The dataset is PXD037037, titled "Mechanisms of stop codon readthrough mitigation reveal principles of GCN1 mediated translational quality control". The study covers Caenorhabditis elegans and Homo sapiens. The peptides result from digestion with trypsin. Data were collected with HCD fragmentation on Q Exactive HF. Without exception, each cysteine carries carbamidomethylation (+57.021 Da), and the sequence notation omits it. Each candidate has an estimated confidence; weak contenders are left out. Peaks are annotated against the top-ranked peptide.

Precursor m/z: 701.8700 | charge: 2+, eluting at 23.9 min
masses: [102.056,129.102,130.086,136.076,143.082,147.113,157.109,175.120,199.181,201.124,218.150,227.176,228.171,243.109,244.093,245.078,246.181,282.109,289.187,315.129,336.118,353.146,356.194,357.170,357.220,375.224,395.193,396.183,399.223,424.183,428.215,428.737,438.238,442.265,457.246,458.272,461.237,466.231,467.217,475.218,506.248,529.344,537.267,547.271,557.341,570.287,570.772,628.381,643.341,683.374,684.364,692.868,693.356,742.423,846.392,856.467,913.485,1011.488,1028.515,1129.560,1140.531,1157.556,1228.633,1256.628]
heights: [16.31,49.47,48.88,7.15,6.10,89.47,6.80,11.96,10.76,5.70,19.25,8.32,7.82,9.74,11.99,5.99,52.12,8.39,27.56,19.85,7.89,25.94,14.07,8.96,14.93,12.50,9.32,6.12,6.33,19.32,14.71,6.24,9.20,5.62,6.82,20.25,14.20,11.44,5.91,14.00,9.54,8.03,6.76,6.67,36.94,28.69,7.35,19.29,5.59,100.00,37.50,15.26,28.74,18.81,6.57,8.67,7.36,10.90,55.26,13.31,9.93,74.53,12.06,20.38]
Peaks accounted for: 147.11 y1 | 246.18 y2 | 375.22 y3 | 547.27 y5 | 846.39 y8 | 458.27 b4 | 557.34 b5 | 628.38 b6 | 742.42 b7 | 856.47 b8 | 428.74 b8++ | 913.49 b9 | 457.25 b9++ | 1028.52 b10 | 1157.56 b11 | 1256.63 b12 | 129.10 y1-H2O | 130.09 y1-NH3 | 228.17 y2-H2O | 1011.49 b10-NH3 | 506.25 b10-NH3++ | 1140.53 b11-NH3 | 570.77 b11-NH3++ | 529.34 a5 | 1129.56 a11 | 1228.63 a12 | 692.87 p-H2O++ | 693.36 p-NH3++ | 201.12 TV internal | 245.08 DE internal | 102.06 immonium E
Best match: RTTVVANNGDEVK
Posterior probability: 99%
Alternatives: none in contention
Mods: none; Molecular formula: C57H99N19O22; Bond coverage: 9 of 12; Measured neutral mass: 1401.725 Da